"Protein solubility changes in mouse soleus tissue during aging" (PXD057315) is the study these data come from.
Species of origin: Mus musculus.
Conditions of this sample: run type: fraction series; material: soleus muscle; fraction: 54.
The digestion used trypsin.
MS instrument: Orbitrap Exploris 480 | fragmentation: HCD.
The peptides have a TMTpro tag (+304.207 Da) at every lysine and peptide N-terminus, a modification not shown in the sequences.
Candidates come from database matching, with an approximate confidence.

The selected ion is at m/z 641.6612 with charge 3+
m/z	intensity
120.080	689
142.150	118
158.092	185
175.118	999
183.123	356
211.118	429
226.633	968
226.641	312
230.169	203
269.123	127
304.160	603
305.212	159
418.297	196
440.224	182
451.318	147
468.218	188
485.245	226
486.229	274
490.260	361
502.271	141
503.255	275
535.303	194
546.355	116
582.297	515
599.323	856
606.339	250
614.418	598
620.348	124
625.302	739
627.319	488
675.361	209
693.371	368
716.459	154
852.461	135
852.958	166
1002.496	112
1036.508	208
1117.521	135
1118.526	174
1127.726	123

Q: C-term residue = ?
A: Arginine (R).

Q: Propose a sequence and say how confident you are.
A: TEASIDDFIHSVER (0.99)

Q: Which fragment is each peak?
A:
- 175.118: y1
- 304.160: y2
- 490.260: y4
- 627.319: y5
- 1002.496: y8
- 1117.521: y9
- 535.303: b2
- 606.339: b3
- 693.371: b4
- 1036.508: b7
- 158.092: y1-NH3
- 675.361: b4-H2O
- 120.080: immonium F
- 305.212: tag ion
- 1118.526: y9 iso1

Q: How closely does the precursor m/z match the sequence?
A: From the calculated m/z, 641.6641, an error of -4.6 ppm follows.

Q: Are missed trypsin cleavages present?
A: None were missed.

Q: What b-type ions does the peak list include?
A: b2, b3, b4 and b7.